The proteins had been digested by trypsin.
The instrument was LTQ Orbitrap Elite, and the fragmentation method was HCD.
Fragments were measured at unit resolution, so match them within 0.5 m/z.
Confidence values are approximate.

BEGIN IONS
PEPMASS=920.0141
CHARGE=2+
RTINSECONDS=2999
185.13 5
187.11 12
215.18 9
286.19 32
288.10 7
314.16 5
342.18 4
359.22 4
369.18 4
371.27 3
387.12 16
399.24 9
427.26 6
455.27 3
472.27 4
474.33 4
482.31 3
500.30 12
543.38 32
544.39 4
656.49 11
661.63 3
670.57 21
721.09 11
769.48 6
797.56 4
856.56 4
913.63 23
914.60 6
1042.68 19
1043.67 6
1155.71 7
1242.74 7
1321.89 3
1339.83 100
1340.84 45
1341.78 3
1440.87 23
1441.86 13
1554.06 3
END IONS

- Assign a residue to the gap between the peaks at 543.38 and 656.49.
  The match is leucine or isoleucine (L/I): gap 113.11, residue mass 113.08.

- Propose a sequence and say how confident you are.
  * GEVITPSLEGSILPGITR | 99%

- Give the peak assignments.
  543.38 = y5 | 656.49 = y6 | 856.56 = y8 | 913.63 = y9 | 1042.68 = y10 | 1242.74 = y12 | 1339.83 = y13 | 670.57 = y13++ | 1440.87 = y14 | 721.09 = y14++ | 1554.06 = y15 | 187.11 = b2 | 286.19 = b3 | 399.24 = b4 | 500.30 = b5 | 797.56 = b8 | 1321.89 = y13-H2O | 661.63 = y13-H2O++ | 482.31 = b5-H2O | 472.27 = a5 | 544.39 = y5 13C | 914.60 = y9 13C | 1043.67 = y10 13C | 1340.84 = y13 13C | 1441.86 = y14 13C

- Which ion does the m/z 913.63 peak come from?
  The peak at m/z 913.63 is assigned to y9, which represents the last 9 residues (GSILPGITR), charge 1+.

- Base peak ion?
  m/z 1339.83 represents y13, namely the last 13 residues (PSLEGSILPGITR), charge 1+.

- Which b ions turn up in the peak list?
  b2, b3, b4, b5 and b8.

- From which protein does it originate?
  Branched-chain-amino-acid aminotransferase (Ccel_1877, B8I382, Ruminiclostridium cellulolyticum), residues 244 to 261.